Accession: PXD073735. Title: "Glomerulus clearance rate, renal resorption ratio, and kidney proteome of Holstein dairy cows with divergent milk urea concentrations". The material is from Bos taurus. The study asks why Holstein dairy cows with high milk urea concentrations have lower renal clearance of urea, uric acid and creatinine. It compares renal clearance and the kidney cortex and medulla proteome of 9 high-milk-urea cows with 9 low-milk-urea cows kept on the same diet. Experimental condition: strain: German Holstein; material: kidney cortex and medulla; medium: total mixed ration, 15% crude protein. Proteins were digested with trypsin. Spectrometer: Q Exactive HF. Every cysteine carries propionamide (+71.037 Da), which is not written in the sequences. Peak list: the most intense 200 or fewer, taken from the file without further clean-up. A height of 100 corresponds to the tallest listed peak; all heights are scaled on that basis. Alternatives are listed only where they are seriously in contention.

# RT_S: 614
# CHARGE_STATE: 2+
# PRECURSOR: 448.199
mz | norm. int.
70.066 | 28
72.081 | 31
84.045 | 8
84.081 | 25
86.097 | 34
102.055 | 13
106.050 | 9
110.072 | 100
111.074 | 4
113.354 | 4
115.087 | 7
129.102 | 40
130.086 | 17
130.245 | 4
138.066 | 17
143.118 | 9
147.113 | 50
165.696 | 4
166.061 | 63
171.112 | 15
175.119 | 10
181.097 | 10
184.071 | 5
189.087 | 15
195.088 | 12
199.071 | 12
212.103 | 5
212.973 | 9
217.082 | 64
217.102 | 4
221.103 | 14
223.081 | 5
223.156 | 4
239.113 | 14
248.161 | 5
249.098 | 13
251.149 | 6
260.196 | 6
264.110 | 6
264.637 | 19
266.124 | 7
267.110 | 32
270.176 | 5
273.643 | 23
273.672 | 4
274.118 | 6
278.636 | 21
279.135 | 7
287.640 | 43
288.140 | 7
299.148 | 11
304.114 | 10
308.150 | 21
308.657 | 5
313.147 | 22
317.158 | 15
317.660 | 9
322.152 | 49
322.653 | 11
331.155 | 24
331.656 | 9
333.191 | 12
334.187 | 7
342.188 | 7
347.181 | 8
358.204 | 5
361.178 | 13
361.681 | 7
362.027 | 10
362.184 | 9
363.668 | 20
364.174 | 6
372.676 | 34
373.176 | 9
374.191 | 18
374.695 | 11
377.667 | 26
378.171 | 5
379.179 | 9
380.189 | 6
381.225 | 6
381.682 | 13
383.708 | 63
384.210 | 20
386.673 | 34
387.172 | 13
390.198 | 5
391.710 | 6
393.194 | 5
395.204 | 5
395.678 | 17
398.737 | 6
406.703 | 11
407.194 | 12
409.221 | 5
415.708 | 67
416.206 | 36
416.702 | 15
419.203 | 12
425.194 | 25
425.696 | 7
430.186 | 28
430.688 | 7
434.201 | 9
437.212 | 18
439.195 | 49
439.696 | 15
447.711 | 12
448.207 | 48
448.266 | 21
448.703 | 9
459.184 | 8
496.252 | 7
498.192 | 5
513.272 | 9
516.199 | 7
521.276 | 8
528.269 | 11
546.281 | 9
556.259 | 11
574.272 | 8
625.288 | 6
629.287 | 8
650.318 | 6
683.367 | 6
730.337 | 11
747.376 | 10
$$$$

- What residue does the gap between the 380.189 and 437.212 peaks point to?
  The gap comes to 57.023. The residue that fits is glycine (G), residue mass 57.021.

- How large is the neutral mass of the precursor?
  894.383 Da, from (m/z − 1.00728) × 2.

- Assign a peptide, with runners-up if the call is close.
  [Formyl]-HTLGHSES
Certainty: high, 90%

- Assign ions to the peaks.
  84.045 = E-H2O immonium; 86.097 = L/I immonium; 102.055 = E immonium; 106.050 = y1; 110.072 = H immonium; 111.074 = H immonium M+1; 138.066 = a1; 143.118 = int LG-CO; 166.061 = b1; 171.112 = int LG; 195.088 = int GH; 217.082 = y2-H2O; 239.113 = a2; 249.098 = b2-H2O; 267.110 = b2; 278.636 = b5-H2O^2; 279.135 = b5-H2O^2 M+1; 287.640 = b5^2; 288.140 = b5^2 M+1; 304.114 = y3-H2O; 322.152 = b6-H2O^2; 322.653 = b6-H2O^2 M+1; 331.155 = b6^2; 331.656 = b6^2 M+1; 380.189 = b3; 386.673 = b7-H2O^2; 387.172 = b7-H2O^2 M+1; 395.204 = int LGHS; 395.678 = b7^2; 409.221 = a4; 419.203 = b4-H2O; 437.212 = b4; 439.195 = precursor-H2O^2; 439.696 = precursor-H2O^2 M+1; 459.184 = y4; 498.192 = y5-H2O; 516.199 = y5; 546.281 = a5; 556.259 = b5-H2O; 574.272 = b5; 629.287 = y6; 730.337 = y7

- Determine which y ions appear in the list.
  y1, y4, y5, y6 and y7.

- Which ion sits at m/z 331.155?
  The peak at m/z 331.155 is assigned to b6^2, which represents the first 6 residues (HTLGHS), charge 2+.